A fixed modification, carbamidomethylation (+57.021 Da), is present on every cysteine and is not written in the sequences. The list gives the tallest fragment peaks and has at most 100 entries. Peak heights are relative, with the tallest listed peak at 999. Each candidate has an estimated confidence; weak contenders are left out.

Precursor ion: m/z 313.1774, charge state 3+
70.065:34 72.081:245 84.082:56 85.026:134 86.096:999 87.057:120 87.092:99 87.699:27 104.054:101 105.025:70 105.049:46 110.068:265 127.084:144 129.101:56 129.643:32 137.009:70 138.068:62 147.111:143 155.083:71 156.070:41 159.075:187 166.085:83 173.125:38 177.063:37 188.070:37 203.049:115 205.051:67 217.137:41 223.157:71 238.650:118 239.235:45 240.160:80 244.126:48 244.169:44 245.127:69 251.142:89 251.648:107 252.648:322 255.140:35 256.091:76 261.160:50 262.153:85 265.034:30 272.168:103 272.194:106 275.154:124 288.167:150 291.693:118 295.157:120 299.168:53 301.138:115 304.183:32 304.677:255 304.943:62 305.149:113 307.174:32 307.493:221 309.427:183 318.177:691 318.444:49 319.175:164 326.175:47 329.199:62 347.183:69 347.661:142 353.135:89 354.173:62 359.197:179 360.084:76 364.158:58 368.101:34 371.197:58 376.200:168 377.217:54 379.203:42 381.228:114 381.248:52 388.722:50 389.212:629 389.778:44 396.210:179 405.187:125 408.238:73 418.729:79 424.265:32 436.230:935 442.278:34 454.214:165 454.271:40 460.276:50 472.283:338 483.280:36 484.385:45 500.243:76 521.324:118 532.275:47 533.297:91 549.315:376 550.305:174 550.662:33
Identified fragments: 147.111 y1 +K, 261.160 y2 +N, 318.177 y3 +G, 389.212 y4 +A, 251.648 y5^2 +L, 436.230 b4, 549.315 b5 +L, 396.210 b8^2 +AGN, 129.101 y1-H2O, 244.126 y2-NH3, 223.157 a2, 307.174 p-H2O^3, 299.168 int. IAN, 84.082 imm. K-NH3, 86.096 imm. L/I, 110.068 imm. H
Interpretation: HIANLAGNK
Match probability: 75%
Alternatives: something unlisted [25%]

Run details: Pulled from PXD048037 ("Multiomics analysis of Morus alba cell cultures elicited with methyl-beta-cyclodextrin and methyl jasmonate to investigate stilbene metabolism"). Sampled organism(s): Morus alba. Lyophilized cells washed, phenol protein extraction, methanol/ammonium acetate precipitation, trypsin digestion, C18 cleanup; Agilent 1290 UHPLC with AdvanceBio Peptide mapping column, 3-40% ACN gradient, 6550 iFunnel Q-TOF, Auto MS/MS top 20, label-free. Conditions of this sample: material: suspension culture cells; extract: total protein, phenol extraction, tryptic digest. The proteins underwent trypsin digestion. Note that the data were acquired on 6550 iFunnel Q-TOF LC/MS with CID fragmentation.